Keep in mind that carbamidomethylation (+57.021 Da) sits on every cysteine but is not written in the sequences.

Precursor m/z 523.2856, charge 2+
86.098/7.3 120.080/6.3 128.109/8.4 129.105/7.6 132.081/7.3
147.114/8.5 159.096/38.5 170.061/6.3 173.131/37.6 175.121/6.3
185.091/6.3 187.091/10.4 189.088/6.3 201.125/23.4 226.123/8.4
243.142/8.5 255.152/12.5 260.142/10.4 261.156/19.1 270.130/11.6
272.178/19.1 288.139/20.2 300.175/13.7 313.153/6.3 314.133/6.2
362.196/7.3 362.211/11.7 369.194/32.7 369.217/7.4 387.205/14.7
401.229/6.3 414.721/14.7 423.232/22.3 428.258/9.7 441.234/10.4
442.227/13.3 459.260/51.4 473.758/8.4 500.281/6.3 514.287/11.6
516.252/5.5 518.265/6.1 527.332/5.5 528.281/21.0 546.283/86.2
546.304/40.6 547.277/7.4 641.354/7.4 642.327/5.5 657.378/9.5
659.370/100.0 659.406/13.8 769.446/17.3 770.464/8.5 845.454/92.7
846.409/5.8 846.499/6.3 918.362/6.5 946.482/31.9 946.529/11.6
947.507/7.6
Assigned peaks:
147.11: y1 +K
261.16: y2 +N
362.20: y3 +T
459.26: y4 +P
546.28: y5 +S
659.37: y6 +L
845.45: y7 +W
423.23: y7^2
946.48: y8 +T
473.76: y8^2
201.13: b2 +VT
387.21: b3 +W
500.28: b4 +L
442.23: y4-17
528.28: y5-18
641.35: y6-18
414.72: y7-17^2
369.19: b3-18
173.13: a2
514.29: parent-18^2
185.09: int(SP)
313.15: int(PTN)
86.10: immonium L/I
Matches: {"VTWLSPTNK": "very high"}
Elemental formula: C48H76N12O14 | Monoisotopic mass: 1044.5604 Da | Mass error: -3.6 ppm | Explained intensity: 61% | Backbone bonds with an ion: 8 of 8 | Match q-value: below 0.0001 | Source protein: Matrix-remodeling-associated protein 5 (MXRA5, Q9NR99) | Residues: 2378-2386 | Species: Homo sapiens | Measured neutral mass: 1044.557 Da | Residues the ladder does not order: none

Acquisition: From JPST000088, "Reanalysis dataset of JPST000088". This one is from Homo sapiens. Proteins were cut into peptides with trypsin. Note that the instrument was TripleTOF 5600.